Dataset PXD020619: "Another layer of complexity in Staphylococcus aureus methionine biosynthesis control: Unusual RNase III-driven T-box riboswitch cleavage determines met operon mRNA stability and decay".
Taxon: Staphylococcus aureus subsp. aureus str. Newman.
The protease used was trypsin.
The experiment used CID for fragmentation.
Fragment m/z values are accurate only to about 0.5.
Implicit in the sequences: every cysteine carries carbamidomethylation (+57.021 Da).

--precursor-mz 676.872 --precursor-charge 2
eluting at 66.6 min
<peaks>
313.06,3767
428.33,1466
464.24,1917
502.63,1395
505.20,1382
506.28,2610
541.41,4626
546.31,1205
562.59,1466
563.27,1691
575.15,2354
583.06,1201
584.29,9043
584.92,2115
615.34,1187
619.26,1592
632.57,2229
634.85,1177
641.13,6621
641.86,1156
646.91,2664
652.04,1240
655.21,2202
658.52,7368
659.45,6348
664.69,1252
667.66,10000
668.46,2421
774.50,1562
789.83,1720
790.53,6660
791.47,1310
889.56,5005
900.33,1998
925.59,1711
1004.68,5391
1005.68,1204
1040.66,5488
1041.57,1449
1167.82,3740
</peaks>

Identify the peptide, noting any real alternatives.
ANYDVLK(+8)LDGTK(+8) - 0.99

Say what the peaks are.
313.06	y3
428.33	y4
541.41	y5
790.53	y7
889.56	y8
1004.68	y9
1167.82	y10
584.29	y10²⁺
464.24	b4
563.27	b5
925.59	b8
1040.66	b9
632.57	y11-H2O²⁺
546.31	b5-NH3
667.66	parent-H2O²⁺
791.47	y7 iso1
1005.68	y9 iso1
1041.57	b9 iso1